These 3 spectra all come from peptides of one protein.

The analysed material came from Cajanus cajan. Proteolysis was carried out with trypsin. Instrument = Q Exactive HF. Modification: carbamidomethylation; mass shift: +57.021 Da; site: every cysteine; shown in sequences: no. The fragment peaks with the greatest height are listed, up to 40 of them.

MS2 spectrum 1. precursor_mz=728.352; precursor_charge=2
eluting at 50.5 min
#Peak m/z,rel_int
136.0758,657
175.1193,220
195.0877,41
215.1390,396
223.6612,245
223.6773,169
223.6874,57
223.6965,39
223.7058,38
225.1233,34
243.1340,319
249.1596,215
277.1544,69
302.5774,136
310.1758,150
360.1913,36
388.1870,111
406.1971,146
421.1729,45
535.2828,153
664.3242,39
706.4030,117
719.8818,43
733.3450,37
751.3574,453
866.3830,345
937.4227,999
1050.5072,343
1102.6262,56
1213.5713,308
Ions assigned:
y1 +R 175.1193
y5 535.2828
y6 +E 664.3242
y7 +S 751.3574
y8 +D 866.3830
y9 +A 937.4227
y10 +I 1050.5072
y11 +Y 1213.5713
b2 +EI 243.1340
b3 +Y 406.1971
y7-H2O 733.3450
b2-H2O 225.1233
b3-H2O 388.1870
a2 215.1390
int. IY-CO 249.1596
int. IY 277.1544
Y immonium 136.0758
Match: EIYIADSESSSVR - confident, 99%

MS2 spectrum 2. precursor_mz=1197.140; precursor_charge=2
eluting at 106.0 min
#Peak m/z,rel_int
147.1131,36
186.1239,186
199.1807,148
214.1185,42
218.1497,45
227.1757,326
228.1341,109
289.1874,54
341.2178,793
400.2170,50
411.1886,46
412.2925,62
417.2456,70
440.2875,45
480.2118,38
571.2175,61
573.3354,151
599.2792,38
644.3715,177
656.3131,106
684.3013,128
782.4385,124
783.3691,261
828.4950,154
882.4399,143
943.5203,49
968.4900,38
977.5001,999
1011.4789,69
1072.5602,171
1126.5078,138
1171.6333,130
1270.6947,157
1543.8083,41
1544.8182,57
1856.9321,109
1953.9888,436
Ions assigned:
y1 +K 147.1131
y2 +A 218.1497
y3 +A 289.1874
y4 +Q 417.2456
y6 +GV 573.3354
y7 +A 644.3715
y9 +AL 828.4950
y10 +D 943.5203
y11 +E 1072.5602
y12 +V 1171.6333
y13 +V 1270.6947
y15 +CI 1543.8083
y18 +PSE 1856.9321
y19 +P 1953.9888
y19^2+ 977.5001
b2 +IL 227.1757
b3 +N 341.2178
b4 +V 440.2875
y4-NH3 400.2170
y19-H2O^2+ 968.4900
a2 199.1807
a4 412.2925
int. NV-CO 186.1239
int. NV 214.1185
int. LN 228.1341
int. PPSE 411.1886
int. PPSEC 571.2175
int. PPSECI 684.3013
y15 isotope 1544.8182
Match: ILNVPPSECIVVEDALAGVQAAK - confident, 99%

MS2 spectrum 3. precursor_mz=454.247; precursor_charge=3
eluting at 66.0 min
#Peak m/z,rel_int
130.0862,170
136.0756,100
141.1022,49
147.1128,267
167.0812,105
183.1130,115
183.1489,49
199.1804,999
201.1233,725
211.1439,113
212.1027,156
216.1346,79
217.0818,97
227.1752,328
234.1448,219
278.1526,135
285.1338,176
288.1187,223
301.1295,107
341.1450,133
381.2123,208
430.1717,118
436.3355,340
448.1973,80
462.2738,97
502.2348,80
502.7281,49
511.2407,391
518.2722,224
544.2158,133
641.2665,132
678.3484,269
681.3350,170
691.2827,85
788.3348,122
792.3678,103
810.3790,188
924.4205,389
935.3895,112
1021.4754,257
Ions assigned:
y1 +K 147.1128
y2 +S 234.1448
y3 +F 381.2123
y4 +H 518.2722
y5 +Y 681.3350
y6 +E 810.3790
y7 +N 924.4205
y8 +P 1021.4754
y8^2+ 511.2407
b2 +IL 227.1752
y1-NH3 130.0862
y2-H2O 216.1346
y6-H2O 792.3678
y8-H2O^2+ 502.2348
y8-NH3^2+ 502.7281
a2 199.1804
int. LP-CO 183.1489
int. LP 211.1439
int. PN 212.1027
int. HF 285.1338
int. YH 301.1295
int. PNE 341.1450
int. EYH 430.1717
int. YHF 448.1973
int. NEYH 544.2158
int. PNEYH 641.2665
int. PNEYHF 788.3348
Y immonium 136.0756
Match: ILLPNEYHFSK - confident, 99%

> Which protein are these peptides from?
NHL repeat-containing protein 2 (KK1_010556, A0A151TWA2).

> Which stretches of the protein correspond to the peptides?
ILNVPPSECIVVEDALAGVQAAK (232-254), EIYIADSESSSVR (762-774), ILLPNEYHFSK (951-961).

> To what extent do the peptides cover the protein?
The peptides include 47 of the 1065 residues of the protein (4%).